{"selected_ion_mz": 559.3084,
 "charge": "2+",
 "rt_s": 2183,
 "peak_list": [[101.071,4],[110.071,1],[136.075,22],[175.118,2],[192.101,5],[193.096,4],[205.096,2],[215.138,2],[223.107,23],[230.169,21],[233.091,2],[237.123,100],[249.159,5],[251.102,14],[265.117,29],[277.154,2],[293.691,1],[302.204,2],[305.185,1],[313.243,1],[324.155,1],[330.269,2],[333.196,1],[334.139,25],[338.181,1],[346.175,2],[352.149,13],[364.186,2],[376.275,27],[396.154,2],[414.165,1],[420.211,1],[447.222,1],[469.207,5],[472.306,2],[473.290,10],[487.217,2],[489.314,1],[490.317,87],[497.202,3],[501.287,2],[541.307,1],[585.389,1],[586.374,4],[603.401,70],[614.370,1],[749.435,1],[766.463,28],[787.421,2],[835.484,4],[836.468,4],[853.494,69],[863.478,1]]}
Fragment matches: 376.28 is y1+, 490.32 is y2+, 603.40 is y3+, 766.46 is y4+, 853.49 is y5+, 265.12 is b2+, 352.15 is b3+, 472.31 is y2-H2O+, 473.29 is y2-NH3+, 585.39 is y3-H2O+, 586.37 is y3-NH3+, 749.44 is y4-NH3+, 835.48 is y5-H2O+, 836.47 is y5-NH3+, 334.14 is b3-H2O+, 497.20 is b4-H2O+, 237.12 is a2+, 324.16 is a3+, 223.11 is int(YS-CO), 233.09 is int(YS-H2O), 249.16 is int(YL-CO), 251.10 is int(YS), 277.15 is int(YL), 346.18 is int(SYL-H2O), 364.19 is int(SYL), 396.15 is int(YSY-H2O), 414.17 is int(YSY), 136.08 is immonium Y, 230.17 is tag ion
Proposed peptide: TYSYLNK(tmt)
Match probability: 99%
Modified residues: a TMT 6/10/11-plex tag on K7 | Chemical formula: C49[13C]4H81N10[15N]O15 | Precursor error: +0.4 ppm | Intensity explained: 93% | Source protein: NPC intracellular cholesterol transporter 2 (NPC2, M3X1L5) | Protein's organism: Felis catus

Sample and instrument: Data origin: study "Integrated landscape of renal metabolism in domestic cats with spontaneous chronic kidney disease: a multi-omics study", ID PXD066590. Organism of origin: Felis catus. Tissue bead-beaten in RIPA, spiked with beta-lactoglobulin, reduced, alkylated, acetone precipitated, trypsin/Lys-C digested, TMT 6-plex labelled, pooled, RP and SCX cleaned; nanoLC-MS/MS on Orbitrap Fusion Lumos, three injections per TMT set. Recorded for this sample: material: kidney cortex. Protease for the digest: trypsin. Data were collected on Orbitrap Fusion Lumos.